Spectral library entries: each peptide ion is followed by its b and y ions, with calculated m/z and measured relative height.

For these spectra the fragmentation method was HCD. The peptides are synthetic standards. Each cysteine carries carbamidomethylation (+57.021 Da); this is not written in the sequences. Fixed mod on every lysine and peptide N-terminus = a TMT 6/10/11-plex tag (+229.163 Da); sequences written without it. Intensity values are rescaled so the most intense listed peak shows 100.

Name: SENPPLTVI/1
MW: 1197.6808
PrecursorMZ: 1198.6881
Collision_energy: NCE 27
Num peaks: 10
317.202 5 b1
446.245 23 b2
542.355 2 y5
560.288 79 b3
639.408 100 y6
657.341 33 b4
753.451 9 y7
867.477 37 b6
968.525 45 b7
1067.593 60 b8

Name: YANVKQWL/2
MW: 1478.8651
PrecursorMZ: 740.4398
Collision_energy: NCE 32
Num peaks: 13
132.102 2 y1
393.234 37 b1
464.271 20 b2
517.824 43 b5^2+
578.314 18 b3
581.853 100 b6^2+
674.893 90 b7^2+
677.382 17 b4
803.498 22 y4
902.566 9 y5
1016.609 16 y6
1034.640 6 b5
1087.646 28 y7

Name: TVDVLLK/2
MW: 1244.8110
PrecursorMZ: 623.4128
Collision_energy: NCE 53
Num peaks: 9
331.218 37 b1
376.276 21 y1
430.286 11 b2
489.360 9 y2
545.313 100 b3
602.444 3 y3
644.382 11 b4
701.512 2 y4
757.466 2 b5

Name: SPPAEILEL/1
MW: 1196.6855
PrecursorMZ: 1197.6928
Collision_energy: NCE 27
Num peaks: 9
317.202 16 b1
414.255 1 b2
582.345 7 b4
711.387 24 b5
784.445 2 y7
824.472 28 b6
881.498 100 y8
937.556 26 b7
1066.598 31 b8